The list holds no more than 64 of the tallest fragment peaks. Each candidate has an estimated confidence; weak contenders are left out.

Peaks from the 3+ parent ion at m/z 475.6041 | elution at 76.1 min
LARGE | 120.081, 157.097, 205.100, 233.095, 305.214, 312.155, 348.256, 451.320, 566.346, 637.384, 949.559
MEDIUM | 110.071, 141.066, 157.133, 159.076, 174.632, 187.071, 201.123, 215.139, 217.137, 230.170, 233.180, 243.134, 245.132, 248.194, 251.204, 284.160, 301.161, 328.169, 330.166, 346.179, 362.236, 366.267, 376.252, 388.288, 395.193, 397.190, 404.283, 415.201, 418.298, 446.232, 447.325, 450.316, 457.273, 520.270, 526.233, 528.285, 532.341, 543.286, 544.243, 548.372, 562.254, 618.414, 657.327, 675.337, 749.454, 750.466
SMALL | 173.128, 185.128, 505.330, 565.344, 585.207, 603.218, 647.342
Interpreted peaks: 451.32 (y1 +K(tmtpro)), 566.35 (y2 +D), 637.38 (y3 +A), 750.47 (y4 +I), 233.10 (b2 +TM), 346.18 (b3 +L), 562.25 (b5 +ES), 675.34 (b6 +L), 328.17 (b3-H2O), 544.24 (b5-H2O), 657.33 (b6-H2O), 205.10 (a2), 647.34 (a6), 157.13 (int. IA-CO), 159.08 (int. AD-CO), 173.13 (int. SL-CO), 185.13 (int. IA), 187.07 (int. AD), 201.12 (int. SL), 215.14 (int. LE-CO), 217.14 (int. ML-CO), 243.13 (int. LE), 245.13 (int. ML), 312.16 (int. LES-H2O), 330.17 (int. LES), 305.21 (whole tag)
Potential peptides:
* TMLESLIADK(tmtpro): confident, 99%
Modifications: a TMTpro tag on K10
Precursor mass error: -0.9 ppm
Matched intensity: 55%
Backbone bonds with an ion: 7 of 9
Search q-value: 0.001
Precursor neutral mass: 1423.790 Da

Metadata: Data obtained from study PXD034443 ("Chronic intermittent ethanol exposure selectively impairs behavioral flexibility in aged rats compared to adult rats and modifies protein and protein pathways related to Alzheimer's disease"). The sample comes from Rattus norvegicus. Experimental condition: material: hippocampus; time: aged (70 weeks old at start); tmt mix: ethanol gavage and water gavage rats; fraction: 23. The proteins had been digested by trypsin. Analysis was carried out on Q Exactive HF.